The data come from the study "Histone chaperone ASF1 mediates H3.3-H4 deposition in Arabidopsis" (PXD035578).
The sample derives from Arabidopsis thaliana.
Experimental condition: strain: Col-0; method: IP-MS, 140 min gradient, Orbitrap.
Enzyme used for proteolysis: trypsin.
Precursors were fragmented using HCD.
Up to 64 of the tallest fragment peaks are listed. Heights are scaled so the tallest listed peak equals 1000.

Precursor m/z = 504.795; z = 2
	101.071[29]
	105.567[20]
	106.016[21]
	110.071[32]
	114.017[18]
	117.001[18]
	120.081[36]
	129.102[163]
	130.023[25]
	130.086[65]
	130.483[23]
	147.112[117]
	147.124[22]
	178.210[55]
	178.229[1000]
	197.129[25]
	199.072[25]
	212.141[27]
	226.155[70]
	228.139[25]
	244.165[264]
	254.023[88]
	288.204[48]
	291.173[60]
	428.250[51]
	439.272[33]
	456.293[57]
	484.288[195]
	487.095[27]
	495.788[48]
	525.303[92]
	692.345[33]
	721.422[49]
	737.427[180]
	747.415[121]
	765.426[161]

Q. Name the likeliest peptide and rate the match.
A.
  ERVVPPSPK 98%

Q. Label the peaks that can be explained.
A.
147.112 → y1
244.165 → y2
428.250 → y4
525.303 → y5
484.288 → b4
291.173 → b5++
765.426 → b7
129.102 → y1-H2O
130.086 → y1-NH3
226.155 → y2-H2O
747.415 → b7-H2O
456.293 → a4
737.427 → a7
495.788 → prec-H2O++

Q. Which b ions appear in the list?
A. b4, b5 and b7.

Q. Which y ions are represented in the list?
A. y1, y2, y4 and y5.